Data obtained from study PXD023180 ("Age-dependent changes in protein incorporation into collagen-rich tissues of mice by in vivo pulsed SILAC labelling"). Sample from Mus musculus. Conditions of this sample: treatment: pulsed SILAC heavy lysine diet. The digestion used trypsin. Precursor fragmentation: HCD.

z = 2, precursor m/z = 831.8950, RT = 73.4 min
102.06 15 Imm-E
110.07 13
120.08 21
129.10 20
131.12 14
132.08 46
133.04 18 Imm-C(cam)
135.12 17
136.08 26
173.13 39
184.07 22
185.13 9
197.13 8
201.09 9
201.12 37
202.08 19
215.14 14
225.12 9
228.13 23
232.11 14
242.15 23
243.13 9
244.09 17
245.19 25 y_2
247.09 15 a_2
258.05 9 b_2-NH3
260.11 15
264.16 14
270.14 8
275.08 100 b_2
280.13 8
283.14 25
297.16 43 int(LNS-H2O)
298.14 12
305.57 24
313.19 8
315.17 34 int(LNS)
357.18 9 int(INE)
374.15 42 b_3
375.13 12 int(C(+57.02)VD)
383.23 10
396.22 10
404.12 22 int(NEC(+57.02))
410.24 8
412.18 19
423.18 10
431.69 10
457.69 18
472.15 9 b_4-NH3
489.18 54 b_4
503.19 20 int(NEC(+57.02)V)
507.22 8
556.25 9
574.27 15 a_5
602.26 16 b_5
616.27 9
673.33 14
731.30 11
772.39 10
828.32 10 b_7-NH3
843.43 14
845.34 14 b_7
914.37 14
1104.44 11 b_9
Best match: NC(+57.02)VDINEC(+57.02)VLNSLL (almost certain)
Mods: carbamidomethylation on C2 and carbamidomethylation on C8; Monoisotopic mass: 1661.7753 Da; Precursor mass error: +0.1 ppm; Bonds covered: 7 of 13; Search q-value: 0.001; Protein match: Fibrillin-1 (Fbn1, Q61554); Residues: 764-777; Precursor neutral mass: 1661.775 Da; Specificity: one end was not made by the enzyme